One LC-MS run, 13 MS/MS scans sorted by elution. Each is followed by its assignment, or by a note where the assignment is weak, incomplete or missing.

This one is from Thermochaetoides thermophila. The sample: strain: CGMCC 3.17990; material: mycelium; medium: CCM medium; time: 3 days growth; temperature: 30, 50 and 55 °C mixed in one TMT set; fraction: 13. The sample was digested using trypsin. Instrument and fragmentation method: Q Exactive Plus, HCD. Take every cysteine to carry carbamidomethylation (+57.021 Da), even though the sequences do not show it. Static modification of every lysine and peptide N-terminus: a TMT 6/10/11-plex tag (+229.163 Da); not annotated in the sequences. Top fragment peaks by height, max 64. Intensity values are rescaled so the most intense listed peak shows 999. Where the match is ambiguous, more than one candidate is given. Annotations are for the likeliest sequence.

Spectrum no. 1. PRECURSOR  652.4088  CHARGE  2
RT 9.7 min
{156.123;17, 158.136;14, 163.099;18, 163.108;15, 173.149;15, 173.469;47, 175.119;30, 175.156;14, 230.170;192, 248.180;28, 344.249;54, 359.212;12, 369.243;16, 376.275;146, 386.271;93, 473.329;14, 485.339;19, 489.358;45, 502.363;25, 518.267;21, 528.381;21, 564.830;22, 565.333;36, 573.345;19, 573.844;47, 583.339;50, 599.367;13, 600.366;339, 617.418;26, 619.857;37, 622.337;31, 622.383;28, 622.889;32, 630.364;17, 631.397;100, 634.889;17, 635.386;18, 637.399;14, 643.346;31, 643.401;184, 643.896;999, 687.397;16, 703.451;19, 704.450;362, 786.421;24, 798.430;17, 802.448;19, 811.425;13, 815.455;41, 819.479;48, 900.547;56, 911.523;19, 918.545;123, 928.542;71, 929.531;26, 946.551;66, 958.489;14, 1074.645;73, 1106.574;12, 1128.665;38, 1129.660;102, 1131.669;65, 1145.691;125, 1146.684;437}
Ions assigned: 376.275 y1 | 489.358 y2 | 617.418 y3 | 704.450 y4 | 819.479 y5 | 918.545 y6 | 386.271 b1 | 485.339 b2 | 600.366 b3 | 687.397 b4 | 815.455 b5 | 928.542 b6 | 802.448 y5-NH3 | 583.339 b3-NH3 | 798.430 b5-NH3 | 900.547 a6 | 643.401 precursor-H2O++ | 643.896 precursor-NH3++ | 230.170 intact tag
Proposed sequence: RVDSQIK
Conf.: 99%
Theoretical neutral mass: 1302.8025 Da
Mass error: +0.4 ppm
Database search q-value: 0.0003
Neutral mass: 1302.803 Da

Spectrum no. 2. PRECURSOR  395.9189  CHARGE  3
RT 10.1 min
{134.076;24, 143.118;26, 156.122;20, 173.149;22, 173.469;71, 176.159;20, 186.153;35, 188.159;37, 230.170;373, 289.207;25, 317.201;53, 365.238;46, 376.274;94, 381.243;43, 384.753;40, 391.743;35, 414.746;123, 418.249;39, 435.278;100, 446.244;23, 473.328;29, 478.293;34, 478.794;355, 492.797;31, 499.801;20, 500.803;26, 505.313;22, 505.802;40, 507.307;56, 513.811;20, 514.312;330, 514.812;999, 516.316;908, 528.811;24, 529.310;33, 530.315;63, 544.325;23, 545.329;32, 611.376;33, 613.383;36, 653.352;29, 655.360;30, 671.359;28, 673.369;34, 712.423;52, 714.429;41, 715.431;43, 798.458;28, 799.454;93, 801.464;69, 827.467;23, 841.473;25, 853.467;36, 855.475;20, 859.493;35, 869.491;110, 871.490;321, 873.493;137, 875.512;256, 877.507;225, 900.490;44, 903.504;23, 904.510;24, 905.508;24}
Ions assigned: no assignments
Proposed sequence: unknown
Neutral mass: 1184.735 Da

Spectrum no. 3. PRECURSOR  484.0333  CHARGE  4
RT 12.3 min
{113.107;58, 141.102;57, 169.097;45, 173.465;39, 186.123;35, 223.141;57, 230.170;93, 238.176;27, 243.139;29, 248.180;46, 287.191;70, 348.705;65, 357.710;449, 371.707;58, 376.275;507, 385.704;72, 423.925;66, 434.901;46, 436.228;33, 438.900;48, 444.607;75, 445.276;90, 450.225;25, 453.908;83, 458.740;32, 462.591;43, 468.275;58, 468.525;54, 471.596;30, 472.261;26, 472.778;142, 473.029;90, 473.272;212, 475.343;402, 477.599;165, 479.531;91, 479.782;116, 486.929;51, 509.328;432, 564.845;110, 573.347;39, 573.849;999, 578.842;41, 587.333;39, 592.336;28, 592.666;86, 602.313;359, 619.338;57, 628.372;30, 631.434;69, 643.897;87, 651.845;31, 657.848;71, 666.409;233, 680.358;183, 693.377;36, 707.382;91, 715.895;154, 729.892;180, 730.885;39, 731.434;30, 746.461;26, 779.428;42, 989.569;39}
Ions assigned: no assignments
Proposed sequence: unknown
Neutral mass: 1932.104 Da

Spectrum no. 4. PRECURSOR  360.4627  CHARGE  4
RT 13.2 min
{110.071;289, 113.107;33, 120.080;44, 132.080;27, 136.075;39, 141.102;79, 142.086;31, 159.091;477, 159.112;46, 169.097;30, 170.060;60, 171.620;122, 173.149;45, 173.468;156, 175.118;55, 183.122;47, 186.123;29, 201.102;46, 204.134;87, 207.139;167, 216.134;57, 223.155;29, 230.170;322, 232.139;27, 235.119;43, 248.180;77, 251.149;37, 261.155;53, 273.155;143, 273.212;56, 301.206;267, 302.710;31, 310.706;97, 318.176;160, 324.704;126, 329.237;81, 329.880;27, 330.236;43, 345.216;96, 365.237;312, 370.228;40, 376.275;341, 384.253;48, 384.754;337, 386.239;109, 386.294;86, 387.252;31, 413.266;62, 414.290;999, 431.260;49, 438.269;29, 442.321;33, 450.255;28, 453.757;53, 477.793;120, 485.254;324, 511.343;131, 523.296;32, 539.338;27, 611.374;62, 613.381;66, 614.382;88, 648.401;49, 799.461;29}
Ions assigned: no assignments
Proposed sequence: none found
Neutral mass: 1437.822 Da

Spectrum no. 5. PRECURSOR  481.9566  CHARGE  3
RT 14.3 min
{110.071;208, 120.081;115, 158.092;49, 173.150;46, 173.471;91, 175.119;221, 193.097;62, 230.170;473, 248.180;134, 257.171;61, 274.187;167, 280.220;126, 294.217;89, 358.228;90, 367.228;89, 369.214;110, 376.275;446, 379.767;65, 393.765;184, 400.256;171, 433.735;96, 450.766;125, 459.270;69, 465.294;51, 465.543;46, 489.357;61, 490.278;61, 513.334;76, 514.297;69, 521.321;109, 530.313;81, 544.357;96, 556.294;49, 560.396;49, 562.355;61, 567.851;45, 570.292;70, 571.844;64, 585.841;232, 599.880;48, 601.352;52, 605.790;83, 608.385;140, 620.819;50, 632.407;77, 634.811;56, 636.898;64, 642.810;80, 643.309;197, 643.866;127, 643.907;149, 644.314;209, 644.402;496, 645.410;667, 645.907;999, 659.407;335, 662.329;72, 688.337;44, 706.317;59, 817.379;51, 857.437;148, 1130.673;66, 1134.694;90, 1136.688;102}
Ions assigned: 175.119 y1 | 274.187 y2 | 857.437 y7 | 294.217 b1++ | 400.256 b3++ | 521.321 b5++ | 585.841 b6++ | 158.092 y1-NH3 | 230.170 intact tag
Proposed sequence: KPDLEEVR
Conf.: 75%
Neutral mass: 1442.848 Da

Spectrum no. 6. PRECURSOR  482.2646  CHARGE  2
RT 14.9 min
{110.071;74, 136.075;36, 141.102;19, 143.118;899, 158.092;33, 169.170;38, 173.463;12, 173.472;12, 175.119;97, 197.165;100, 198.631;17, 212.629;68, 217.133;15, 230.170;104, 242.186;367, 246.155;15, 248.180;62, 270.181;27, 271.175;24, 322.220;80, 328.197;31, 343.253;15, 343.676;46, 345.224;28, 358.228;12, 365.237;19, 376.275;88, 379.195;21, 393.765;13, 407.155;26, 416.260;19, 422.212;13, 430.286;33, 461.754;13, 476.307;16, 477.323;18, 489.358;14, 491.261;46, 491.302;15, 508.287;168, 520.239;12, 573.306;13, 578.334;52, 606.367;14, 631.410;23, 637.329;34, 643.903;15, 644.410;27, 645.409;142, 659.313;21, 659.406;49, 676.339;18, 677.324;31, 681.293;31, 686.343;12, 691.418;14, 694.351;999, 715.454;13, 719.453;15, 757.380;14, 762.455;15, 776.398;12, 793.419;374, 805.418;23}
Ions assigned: no assignments
Proposed sequence: unidentified
Neutral mass: 962.515 Da

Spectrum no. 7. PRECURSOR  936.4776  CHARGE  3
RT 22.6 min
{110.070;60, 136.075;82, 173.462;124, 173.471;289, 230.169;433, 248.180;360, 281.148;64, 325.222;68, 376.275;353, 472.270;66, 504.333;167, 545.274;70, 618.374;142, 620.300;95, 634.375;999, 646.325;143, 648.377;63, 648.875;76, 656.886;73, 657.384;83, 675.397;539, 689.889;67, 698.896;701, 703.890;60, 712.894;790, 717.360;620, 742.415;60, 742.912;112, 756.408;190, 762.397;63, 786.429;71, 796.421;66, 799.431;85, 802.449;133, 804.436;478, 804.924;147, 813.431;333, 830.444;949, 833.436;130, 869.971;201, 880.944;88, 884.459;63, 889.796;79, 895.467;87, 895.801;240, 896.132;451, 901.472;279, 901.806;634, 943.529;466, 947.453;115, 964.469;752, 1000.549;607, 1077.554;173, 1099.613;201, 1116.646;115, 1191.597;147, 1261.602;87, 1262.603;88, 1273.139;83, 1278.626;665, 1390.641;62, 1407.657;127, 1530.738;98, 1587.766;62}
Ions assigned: no assignments
Proposed sequence: none found
Neutral mass: 2806.411 Da

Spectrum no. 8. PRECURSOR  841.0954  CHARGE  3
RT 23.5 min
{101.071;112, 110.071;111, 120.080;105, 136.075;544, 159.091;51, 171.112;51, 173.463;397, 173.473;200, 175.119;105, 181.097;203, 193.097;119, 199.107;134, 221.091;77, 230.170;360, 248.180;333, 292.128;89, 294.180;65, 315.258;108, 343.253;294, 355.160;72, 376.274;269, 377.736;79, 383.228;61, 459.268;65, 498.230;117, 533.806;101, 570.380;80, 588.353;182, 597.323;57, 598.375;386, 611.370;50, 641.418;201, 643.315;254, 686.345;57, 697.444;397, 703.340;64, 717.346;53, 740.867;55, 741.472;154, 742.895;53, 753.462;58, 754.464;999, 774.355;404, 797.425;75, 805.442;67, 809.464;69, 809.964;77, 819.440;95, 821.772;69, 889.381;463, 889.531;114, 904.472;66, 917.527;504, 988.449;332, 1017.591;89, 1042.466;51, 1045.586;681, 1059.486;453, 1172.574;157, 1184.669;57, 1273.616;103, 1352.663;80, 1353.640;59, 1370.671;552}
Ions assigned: no assignments
Proposed sequence: unassigned
Neutral mass: 2520.264 Da

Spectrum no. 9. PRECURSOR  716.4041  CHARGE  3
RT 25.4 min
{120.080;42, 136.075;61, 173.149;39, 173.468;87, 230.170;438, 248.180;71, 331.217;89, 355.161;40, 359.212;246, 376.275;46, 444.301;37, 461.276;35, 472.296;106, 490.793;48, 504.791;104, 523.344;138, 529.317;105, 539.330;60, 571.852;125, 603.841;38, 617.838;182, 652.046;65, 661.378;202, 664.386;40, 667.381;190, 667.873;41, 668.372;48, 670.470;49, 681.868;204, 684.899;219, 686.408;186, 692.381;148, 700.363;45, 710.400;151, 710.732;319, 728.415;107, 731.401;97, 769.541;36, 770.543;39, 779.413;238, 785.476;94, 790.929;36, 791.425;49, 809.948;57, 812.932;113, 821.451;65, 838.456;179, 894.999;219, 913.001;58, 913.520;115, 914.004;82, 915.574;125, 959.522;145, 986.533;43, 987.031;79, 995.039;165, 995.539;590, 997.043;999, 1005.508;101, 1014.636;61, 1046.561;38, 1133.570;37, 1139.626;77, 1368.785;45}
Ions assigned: no assignments
Proposed sequence: not identified
Neutral mass: 2146.190 Da

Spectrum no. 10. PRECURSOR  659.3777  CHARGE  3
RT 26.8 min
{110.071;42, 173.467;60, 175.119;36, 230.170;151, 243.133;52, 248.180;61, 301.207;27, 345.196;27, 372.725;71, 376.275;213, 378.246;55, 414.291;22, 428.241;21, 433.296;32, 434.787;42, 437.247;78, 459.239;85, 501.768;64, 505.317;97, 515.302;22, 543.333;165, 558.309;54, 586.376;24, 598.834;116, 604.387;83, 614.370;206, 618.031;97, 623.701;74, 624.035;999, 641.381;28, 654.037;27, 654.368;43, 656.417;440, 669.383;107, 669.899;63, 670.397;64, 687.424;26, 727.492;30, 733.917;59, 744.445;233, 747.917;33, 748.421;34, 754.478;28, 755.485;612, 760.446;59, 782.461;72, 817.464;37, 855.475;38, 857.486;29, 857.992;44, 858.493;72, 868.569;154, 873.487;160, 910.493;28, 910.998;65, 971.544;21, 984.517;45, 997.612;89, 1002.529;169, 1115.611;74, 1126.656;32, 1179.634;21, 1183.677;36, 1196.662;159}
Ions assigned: no assignments
Proposed sequence: unknown
Neutral mass: 1975.111 Da

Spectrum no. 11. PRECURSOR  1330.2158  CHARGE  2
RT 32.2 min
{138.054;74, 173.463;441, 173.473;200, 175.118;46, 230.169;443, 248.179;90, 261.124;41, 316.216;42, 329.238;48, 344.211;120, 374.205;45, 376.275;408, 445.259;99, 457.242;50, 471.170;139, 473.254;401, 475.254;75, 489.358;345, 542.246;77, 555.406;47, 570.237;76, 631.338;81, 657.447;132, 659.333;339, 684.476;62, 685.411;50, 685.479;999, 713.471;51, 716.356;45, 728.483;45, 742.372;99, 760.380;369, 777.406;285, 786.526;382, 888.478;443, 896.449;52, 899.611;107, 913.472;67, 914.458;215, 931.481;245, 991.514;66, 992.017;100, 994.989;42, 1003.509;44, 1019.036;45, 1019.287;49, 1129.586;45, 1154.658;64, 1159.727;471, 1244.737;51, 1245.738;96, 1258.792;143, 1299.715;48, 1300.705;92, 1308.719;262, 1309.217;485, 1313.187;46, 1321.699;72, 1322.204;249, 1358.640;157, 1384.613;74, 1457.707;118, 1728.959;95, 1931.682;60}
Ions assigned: no assignments
Proposed sequence: unknown
Neutral mass: 2658.417 Da

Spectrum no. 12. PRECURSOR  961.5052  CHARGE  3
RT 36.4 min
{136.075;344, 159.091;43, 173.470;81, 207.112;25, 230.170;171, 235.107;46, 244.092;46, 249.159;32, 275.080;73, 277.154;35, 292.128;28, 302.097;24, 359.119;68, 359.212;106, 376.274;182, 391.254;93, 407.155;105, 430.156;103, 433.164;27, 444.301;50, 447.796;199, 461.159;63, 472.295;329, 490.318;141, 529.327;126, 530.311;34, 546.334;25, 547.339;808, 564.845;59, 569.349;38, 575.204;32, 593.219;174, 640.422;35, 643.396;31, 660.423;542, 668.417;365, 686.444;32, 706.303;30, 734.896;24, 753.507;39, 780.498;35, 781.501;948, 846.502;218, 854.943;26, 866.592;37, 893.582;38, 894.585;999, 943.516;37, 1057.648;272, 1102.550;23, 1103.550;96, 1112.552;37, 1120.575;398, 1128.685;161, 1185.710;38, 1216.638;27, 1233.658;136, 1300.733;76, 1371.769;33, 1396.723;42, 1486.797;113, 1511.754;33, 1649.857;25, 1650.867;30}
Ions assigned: 376.274 y1 | 490.318 y2 | 547.339 y3 | 660.423 y4 | 846.502 y5 | 1120.575 y7 | 1233.658 y8 | 1396.723 y9 | 1511.754 y10 | 359.212 b1 | 472.295 b2 | 569.349 b3 | 668.417 b4 | 781.501 b5 | 894.585 b6 | 1057.648 b7 | 1128.685 b8 | 1185.710 b9 | 1300.733 b10 | 1371.769 b11 | 1486.797 b12 | 1649.857 b13 | 529.327 y3-H2O | 530.311 y3-NH3 | 643.396 y4-NH3 | 943.516 y6-NH3 | 1103.550 y7-NH3 | 1216.638 y8-NH3 | 444.301 a2 | 640.422 a4 | 753.507 a5 | 866.592 a6 | 207.112 int YA-CO | 235.107 int YA | 244.092 int AGD | 249.159 int IY-CO | 275.080 int CN | 277.154 int IY | 292.128 int YAG | 302.097 int DAD | 359.119 int GDAD | 407.155 int YAGD | 461.159 int CNW | 136.075 Y immonium | 159.091 W immonium | 230.170 intact tag | 1650.867 b13 iso1
Proposed sequence: EIPVLIYAGDADYICNWLGNK
Conf.: 99%
Theoretical neutral mass: 2881.5090 Da
Mass error: -5.3 ppm
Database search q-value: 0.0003
Neutral mass: 2881.494 Da

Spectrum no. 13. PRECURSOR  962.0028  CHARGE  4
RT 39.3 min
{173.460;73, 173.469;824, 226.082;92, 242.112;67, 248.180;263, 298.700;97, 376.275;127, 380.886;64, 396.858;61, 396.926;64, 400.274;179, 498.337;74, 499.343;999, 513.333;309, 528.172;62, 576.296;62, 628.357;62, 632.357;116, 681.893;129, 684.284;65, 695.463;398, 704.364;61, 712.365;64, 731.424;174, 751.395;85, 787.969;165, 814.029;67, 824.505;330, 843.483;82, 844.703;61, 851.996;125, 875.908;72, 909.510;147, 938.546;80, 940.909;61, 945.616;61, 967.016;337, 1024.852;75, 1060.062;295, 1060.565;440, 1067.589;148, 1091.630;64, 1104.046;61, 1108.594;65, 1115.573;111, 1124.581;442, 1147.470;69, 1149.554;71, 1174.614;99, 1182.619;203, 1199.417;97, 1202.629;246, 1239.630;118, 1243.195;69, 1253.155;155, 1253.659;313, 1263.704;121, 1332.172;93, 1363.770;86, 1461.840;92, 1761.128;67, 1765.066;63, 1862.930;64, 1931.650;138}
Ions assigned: no assignments
Proposed sequence: not identified
Neutral mass: 3843.982 Da